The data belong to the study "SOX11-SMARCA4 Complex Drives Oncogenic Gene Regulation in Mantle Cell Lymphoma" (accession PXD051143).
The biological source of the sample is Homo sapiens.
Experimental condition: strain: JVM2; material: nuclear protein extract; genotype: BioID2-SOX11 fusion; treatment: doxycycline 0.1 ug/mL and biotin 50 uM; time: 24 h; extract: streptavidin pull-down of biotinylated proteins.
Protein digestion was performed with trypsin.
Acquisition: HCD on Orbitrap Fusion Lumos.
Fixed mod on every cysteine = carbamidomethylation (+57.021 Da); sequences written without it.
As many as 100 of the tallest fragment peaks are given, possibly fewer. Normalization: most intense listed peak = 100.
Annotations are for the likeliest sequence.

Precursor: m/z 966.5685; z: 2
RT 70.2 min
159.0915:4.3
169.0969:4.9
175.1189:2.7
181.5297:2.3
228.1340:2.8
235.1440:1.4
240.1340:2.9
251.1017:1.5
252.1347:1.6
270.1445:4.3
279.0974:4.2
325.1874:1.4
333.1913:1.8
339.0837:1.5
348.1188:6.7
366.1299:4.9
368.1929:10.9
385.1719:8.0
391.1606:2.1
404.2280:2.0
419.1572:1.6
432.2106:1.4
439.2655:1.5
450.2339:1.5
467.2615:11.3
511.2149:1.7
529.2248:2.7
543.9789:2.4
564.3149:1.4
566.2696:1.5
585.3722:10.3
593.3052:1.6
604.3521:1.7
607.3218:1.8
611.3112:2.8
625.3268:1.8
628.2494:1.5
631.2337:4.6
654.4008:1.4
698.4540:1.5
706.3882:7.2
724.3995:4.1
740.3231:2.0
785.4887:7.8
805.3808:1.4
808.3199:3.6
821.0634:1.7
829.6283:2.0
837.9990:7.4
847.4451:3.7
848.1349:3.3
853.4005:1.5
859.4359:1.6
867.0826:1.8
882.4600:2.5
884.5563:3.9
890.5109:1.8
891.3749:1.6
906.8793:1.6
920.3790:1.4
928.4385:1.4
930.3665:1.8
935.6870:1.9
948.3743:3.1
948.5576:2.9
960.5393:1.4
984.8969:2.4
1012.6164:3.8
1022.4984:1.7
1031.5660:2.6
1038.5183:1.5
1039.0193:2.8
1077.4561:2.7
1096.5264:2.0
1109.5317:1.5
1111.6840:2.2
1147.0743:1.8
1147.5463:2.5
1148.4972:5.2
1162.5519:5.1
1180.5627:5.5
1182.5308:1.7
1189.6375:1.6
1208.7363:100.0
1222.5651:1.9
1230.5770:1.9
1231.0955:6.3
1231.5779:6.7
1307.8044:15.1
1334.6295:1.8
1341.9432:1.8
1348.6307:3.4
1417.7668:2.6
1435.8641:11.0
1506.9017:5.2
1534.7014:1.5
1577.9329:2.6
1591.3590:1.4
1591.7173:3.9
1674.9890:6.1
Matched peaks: internal PA 169.0969, y_1 175.1189, internal QV 228.1340, b_3-H2O 240.1340, internal QVP 325.1874, internal PAAQ 368.1929, internal PAAQV 467.2615, internal PAAQVP 564.3149, y_5 585.3722, b_7-H2O 607.3218, b_7 625.3268, y_12 2+ 654.4008, y_6 698.4540, b_8-H2O 706.3882, b_8 724.3995, y_7 785.4887, y_16 2+ 837.9990, y_8 884.5563, y_9 1012.6164, y_10 1111.6840, y_11 1208.7363, y_12 1307.8044, y_13 1435.8641, y_14 1506.9017, y_15 1577.9329, y_16 1674.9890
Proposed sequence: GSIPAAQVPVQVSIPSLIR
How sure: 99%
Close rivals: none
Molecular formula: C87H150N24O25; Precursor error: +1.1 ppm; Intensity explained: 55%; Bonds covered: 13 of 18; Protein: Zinc finger protein 318 (ZNF318, Q5VUA4); Precursor neutral mass: 1931.122 Da; Residues the ladder does not order: G1-I3, P15-I18